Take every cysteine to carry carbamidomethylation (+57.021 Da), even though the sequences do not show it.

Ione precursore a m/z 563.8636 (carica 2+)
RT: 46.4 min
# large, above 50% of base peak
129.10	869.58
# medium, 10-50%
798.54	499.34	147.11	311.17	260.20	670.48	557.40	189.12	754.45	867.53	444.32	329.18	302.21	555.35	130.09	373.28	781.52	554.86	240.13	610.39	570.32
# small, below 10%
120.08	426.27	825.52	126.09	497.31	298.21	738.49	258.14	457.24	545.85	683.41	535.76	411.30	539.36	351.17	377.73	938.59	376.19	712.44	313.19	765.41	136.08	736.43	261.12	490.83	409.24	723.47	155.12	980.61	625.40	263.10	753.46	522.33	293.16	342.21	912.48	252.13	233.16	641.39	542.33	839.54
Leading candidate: [+42.0106]-SKAQILALLK [fairly confident, 85%]
Theoretical neutral mass: 1125.7121 Da; Explained intensity: 75%; Measured neutral mass: 1125.713 Da; Residues the ladder does not order: none
Peaks accounted for: y1+ 147.11, y2+ 260.20, y3+ 373.28, y4+ 444.32, y5+ 557.40, y6+ 670.48, y7+ 798.54, y8+ 869.58, y9++ 499.34, b2+ 258.14, b3+ 329.18, b4+ 457.24, b5+ 570.32, b6+ 683.41, b6++ 342.21, b7+ 754.45, b7++ 377.73, b8+ 867.53, b9+ 980.61, y1-H2O+ 129.10, y1-NH3+ 130.09, y7-NH3+ 781.52, b2-H2O+ 240.13, b3-H2O+ 311.17, b7-H2O+ 736.43, a5+ 542.33, a8+ 839.54, parent-H2O++ 554.86, parent-NH3++ 555.35, ILA internal 298.21, AQI internal 313.19, ILAL internal 411.30, AQIL internal 426.27

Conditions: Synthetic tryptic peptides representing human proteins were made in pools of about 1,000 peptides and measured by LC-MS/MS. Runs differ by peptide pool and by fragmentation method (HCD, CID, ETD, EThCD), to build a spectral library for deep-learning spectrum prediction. Sample conditions: run type: standard; material: synthetic tryptic peptide pool. Acquired on Orbitrap Fusion ETD with HCD. Sample: chemically synthesised peptides.